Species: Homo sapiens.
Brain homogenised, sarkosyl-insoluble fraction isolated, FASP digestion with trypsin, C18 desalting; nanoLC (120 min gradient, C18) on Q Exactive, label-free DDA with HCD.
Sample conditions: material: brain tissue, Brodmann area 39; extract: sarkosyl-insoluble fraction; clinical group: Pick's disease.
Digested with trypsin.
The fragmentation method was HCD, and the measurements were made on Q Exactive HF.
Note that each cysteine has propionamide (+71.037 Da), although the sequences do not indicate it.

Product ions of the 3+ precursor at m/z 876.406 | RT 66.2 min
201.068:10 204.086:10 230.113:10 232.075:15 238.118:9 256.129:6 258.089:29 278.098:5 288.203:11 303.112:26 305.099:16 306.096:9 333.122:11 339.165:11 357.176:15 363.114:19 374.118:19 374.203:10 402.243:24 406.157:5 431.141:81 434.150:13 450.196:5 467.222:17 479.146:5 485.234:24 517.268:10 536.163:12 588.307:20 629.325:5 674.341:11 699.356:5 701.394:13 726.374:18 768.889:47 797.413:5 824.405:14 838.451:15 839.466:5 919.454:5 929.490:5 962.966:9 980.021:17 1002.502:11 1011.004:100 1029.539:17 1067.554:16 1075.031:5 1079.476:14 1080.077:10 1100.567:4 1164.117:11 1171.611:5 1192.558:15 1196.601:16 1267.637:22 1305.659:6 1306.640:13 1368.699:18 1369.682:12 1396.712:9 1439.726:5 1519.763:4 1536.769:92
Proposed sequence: [Acetyl]-MMCGAPSATQPATAETQHIADQVR
Confidence in the match: 99%
Competing matches: nothing close
Modified residues: acetylation on the N-terminus | Chemical formula: C107H175N33O38S3 | Theoretical neutral mass: 2626.1938 Da | Matched intensity: 58% | Taxon: Homo sapiens
Explained peaks:
201.068 10 n/a
204.086 10 n/a
230.113 10 int TQ
232.075 15 int CG
238.118 9 int APS-H2O
256.129 6 int APS
258.089 29 n/a
278.098 5 n/a
288.203 11 n/a
303.112 26 int CGA
305.099 16 b2
306.096 9 n/a
333.122 11 n/a
339.165 11 n/a
357.176 15 int PSAT
363.114 19 int MCG
374.118 19 n/a
374.203 10 n/a
402.243 24 y3
406.157 5 n/a
431.141 81 n/a
434.150 13 int MCGA
450.196 5 n/a
467.222 17 n/a
479.146 5 b3
485.234 24 int PSATQ
517.268 10 y4
536.163 12 b4
588.307 20 y5
629.325 5 n/a
674.341 11 n/a
699.356 5 n/a
701.394 13 y6
726.374 18 n/a
768.889 47 y14++
797.413 5 n/a
824.405 14 y15-NH3++
838.451 15 y7
839.466 5 n/a
919.454 5 n/a
929.490 5 n/a
962.966 9 n/a
980.021 17 n/a
1002.502 11 y19-NH3++
1011.004 100 y19++
1029.539 17 n/a
1067.554 16 y9
1075.031 5 y21++
1079.476 14 n/a
1080.077 10 n/a
1100.567 4 n/a
1164.117 11 n/a
1171.611 5 n/a
1192.558 15 n/a
1196.601 16 y10
1267.637 22 y11
1305.659 6 n/a
1306.640 13 n/a
1368.699 18 y12
1369.682 12 n/a
1396.712 9 n/a
1439.726 5 y13
1519.763 4 y14-NH3
1536.769 92 y14